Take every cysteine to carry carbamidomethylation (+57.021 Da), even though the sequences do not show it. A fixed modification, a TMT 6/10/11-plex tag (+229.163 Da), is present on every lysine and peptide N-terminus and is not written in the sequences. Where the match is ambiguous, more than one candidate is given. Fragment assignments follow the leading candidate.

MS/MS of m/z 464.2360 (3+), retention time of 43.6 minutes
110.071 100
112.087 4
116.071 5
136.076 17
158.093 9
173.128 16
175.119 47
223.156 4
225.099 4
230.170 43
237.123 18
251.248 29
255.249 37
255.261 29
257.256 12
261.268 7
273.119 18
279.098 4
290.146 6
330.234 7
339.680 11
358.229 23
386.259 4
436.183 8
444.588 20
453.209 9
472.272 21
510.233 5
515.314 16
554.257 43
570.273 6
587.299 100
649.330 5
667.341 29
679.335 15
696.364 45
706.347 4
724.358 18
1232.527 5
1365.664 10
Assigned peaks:
  110.07 immonium H
  587.30 b3
  175.12 y1
  696.36 a4
  230.17 tag ion
  554.26 y4
  667.34 y5
  358.23 b1
  472.27 b2
  724.36 b4
  273.12 y2-17
  136.08 immonium Y
  158.09 y1-17
  453.21 y3
  436.18 y3-17
  330.23 a1
  570.27 b3-17
  290.15 y2
  649.33 y5-18
  112.09 immonium R-17
  706.35 b4-18
  279.10 int(YD)
Rank 1: QNDHLTYDR (confidence 0.99)
Molecular formula: C56[13C]4H92N17[15N]O20 | Theoretical neutral mass: 1389.6840 Da | Precursor error: +1.6 ppm | Backbone bonds with an ion: 8 of 8 | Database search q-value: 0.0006 | Source protein: Thiol methyltransferase 1A (A0A3Q2DLE0) | Order not shown by the fragments: none

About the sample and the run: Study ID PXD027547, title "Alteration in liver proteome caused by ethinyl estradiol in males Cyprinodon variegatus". Taxonomy: Cyprinodon variegatus. Sample conditions: run type: fraction series; material: liver; sex: male; TMT mix: 5 ethinyl estradiol 100 ng/L pools and 5 solvent control (DMSO) pools; time: 7 days exposure. Enzyme used for proteolysis: trypsin. MS/MS acquired on LTQ Orbitrap Elite.